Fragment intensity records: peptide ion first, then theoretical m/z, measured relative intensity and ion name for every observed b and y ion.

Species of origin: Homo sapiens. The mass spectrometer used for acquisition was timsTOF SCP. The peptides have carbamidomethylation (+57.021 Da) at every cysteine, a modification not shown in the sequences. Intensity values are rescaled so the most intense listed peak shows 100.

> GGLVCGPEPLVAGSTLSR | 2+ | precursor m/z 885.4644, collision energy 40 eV
228.13 Th / 90 b3;
544.25 Th / 100 b6;
563.31 Th / 51 y5;
770.35 Th / 18 b8;
1283.70 Th / 65 y13

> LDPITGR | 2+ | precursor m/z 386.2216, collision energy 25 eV
229.12 Th / 11 b2;
232.14 Th / 80 y2;
333.19 Th / 100 y3;
439.26 Th / 50 b4;
446.27 Th / 79 y4;
543.32 Th / 90 y5;
658.35 Th / 28 y6

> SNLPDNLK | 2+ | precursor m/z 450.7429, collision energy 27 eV
374.24 Th / 29 y3;
412.22 Th / 69 b4;
489.27 Th / 45 y4;
586.32 Th / 100 y5;
699.40 Th / 35 y6

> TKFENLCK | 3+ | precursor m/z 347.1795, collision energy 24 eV
230.15 Th / 50 b2;
307.14 Th / 70 y2;
377.22 Th / 100 b3;
420.23 Th / 51 y3;
447.21 Th / 94 b7²⁺;
534.27 Th / 62 y4;
663.31 Th / 74 y5

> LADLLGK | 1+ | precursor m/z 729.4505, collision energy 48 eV
300.16 Th / 91 b3;
317.22 Th / 72 y3;
413.24 Th / 65 b4;
430.30 Th / 100 y4;
526.32 Th / 74 b5;
545.33 Th / 55 y5;
583.34 Th / 60 b6;
616.37 Th / 52 y6

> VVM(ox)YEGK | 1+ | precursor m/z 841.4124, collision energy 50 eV
199.14 Th / 48 b2;
333.18 Th / 78 y3;
346.18 Th / 100 b3;
496.24 Th / 85 y4;
509.24 Th / 61 b4;
638.29 Th / 49 b5;
643.28 Th / 63 y5;
742.34 Th / 100 y6